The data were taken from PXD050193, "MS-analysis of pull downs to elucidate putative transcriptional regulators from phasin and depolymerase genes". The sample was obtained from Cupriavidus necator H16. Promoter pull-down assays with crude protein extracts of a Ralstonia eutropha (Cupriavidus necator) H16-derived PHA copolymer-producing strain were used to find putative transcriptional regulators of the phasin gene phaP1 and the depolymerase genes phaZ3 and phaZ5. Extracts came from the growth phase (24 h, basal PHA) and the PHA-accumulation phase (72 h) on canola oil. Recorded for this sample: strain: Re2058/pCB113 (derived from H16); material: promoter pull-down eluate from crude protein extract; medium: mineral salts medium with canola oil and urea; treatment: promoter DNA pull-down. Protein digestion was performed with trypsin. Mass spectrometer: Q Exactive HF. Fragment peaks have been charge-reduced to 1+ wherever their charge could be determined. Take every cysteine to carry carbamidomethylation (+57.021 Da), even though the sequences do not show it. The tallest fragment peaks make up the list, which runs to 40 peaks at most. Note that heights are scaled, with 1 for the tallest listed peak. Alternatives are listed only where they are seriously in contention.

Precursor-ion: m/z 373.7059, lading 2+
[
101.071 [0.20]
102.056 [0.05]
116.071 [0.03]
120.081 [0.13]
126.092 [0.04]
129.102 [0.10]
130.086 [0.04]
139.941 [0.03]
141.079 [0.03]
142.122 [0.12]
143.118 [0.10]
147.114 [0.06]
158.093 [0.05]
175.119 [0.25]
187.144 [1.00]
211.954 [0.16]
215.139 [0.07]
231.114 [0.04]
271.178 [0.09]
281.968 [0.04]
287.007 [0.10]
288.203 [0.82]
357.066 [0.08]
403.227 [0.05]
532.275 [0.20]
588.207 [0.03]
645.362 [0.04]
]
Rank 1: TLGQAEK, high
Mods: none; Chemical formula: C31H55N9O12; Backbone bonds with an ion: 3 of 6; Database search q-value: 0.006; Protein: Phosphoenolpyruvate synthase (ppsA, Q0KA33); Taxon: Cupriavidus necator
Peak assignments: 101.071 [immonium Q], 102.056 [immonium E], 129.102 [y1-H2O], 130.086 [y1-NH3], 147.114 [y1], 187.144 [a2], 215.139 [b2], 532.275 [y5], 645.362 [y6]